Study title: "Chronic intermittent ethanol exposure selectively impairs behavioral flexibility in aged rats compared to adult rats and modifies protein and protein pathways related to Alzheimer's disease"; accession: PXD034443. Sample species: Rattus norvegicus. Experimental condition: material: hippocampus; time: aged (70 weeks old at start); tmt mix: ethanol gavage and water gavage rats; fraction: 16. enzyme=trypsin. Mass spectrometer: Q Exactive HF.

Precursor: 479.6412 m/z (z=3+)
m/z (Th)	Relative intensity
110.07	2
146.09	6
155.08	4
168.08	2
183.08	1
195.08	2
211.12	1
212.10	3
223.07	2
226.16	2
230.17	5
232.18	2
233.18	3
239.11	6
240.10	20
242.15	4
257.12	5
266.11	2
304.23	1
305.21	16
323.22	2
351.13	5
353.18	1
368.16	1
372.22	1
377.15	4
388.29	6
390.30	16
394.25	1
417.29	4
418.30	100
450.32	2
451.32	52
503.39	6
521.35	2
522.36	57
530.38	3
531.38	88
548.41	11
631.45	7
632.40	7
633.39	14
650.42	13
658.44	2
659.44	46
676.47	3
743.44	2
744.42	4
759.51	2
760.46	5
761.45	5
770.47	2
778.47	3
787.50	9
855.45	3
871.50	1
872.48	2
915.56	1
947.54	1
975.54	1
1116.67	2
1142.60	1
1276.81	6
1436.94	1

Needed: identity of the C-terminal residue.
The residue is lysine (K).

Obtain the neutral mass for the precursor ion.
1435.902 Da, where the mass equals 3 times (m/z − 1.00728).

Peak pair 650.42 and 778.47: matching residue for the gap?
With a residue mass of 128.06, glutamine (Q) matches the gap of 128.05.

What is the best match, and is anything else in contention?
1. (tmtpro)-LLQQQAK(tmtpro) 99%

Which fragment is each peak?
418.30 = b1, 531.38 = b2, 522.36 = y2, 451.32 = y1, 659.44 = b3, 390.30 = a1, 305.21 = tag ion, 633.39 = y3-NH3, 650.42 = y3, 787.50 = b4, 632.40 = y3-H2O, 631.45 = a3, 503.39 = a2, 257.12 = internal QQ, 760.46 = y4-H2O, 761.45 = y4-NH3, 242.15 = internal LQ, 778.47 = y4, 770.47 = b4-NH3, 759.51 = a4, 226.16 = y1²⁺, 915.56 = b5